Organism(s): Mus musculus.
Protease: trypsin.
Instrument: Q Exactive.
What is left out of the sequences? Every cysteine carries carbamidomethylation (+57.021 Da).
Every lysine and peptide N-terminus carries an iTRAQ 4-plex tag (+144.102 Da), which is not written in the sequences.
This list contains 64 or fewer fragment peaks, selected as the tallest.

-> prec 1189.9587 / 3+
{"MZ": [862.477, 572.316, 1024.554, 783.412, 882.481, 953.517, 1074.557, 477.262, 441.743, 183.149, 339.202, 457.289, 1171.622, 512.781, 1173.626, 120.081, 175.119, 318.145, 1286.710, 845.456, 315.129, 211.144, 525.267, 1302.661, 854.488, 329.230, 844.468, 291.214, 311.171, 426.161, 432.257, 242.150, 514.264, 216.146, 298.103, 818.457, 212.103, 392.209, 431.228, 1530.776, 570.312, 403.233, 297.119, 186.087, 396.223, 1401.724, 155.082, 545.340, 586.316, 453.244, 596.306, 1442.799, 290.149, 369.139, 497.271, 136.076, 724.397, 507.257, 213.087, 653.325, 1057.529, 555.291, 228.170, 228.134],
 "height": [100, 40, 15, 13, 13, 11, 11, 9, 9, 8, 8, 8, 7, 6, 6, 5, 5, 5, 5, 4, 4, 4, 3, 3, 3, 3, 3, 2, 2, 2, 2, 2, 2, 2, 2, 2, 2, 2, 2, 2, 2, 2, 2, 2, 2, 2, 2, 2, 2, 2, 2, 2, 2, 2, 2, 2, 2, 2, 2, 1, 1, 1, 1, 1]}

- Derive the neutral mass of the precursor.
  Neutral mass = 3 × (m/z − 1.00728) = 3566.854 Da.

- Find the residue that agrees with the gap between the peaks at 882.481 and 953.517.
  The interval measures 71.036 and matches alanine (A), residue mass 71.037.

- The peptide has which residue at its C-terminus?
  R (arginine).

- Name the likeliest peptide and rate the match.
  ALQDPNVAAFMVEPIQGEAGVIVPDPGYLTGVR [99%]

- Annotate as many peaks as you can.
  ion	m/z
y1 +R	175.119
y4 +TGV	432.257
y5 +L	545.340
y8 +PGY	862.477
y10 +PD	1074.557
y11 +V	1173.626
y12 +I	1286.710
y14 +GV	1442.799
b1 +A	216.146
b2 +L	329.230
b3 +Q	457.289
b4 +D	572.316
b6 +PN	783.412
b7 +V	882.481
b8 +A	953.517
b9 +A	1024.554
b10 +F	1171.622
b11 +M	1302.661
b12 +V	1401.724
b13 +E	1530.776
y8-18	844.468
y8-17	845.456
y10-17	1057.529
b4-17	555.291
a7	854.488
int. PG	155.082
int. PI-28	183.149
int. QG	186.087
int. PI	211.144
int. PN	212.103
int. DP	213.087
int. AGV	228.134
int. LQ	242.150
int. AAF	290.149
int. QGE-18	297.119
int. PNV	311.171
int. QGE	315.129
int. PGY	318.145
int. PIQ	339.202
int. PIQG	396.223
int. PGYL	431.228
int. PNVAA	453.244
int. PIQGE	525.267
int. PIQGEA	596.306
immonium F	120.081
immonium Y	136.076

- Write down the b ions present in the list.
  b1, b2, b3, b4, b6, b7, b8, b9, b10, b11, b12 and b13.